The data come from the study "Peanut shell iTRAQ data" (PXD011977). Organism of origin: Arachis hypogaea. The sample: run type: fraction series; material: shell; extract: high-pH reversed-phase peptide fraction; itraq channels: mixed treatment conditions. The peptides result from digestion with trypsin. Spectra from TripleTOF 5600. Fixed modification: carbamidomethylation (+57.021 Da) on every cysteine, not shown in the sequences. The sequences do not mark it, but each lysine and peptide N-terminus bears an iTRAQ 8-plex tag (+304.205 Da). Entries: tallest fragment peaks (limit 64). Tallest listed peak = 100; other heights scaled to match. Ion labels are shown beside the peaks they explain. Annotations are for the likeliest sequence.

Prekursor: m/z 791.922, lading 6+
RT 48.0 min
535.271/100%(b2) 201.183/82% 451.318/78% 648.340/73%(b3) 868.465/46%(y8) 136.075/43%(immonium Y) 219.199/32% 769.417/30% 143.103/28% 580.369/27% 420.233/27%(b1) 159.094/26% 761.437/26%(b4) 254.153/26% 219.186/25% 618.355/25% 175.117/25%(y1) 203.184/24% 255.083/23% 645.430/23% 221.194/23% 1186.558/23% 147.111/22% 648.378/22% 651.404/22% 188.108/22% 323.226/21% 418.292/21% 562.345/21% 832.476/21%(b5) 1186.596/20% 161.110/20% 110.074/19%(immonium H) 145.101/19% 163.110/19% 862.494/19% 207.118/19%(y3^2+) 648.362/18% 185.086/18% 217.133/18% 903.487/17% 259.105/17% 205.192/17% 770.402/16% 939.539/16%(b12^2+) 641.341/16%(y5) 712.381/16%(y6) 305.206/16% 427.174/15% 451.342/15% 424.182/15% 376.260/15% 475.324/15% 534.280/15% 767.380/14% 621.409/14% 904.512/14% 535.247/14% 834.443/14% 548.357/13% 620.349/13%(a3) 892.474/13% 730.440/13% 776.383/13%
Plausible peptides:
1) DDLIAALTVNDKGDALNASYYHVVNPLTNTAVGAEVTHR, very likely, 90%
Formula: C194[13C]14H333N57[15N]2O67; Calculated monoisotopic mass: 4745.4874 Da; Explained intensity: 30%; Bond coverage: 11 of 38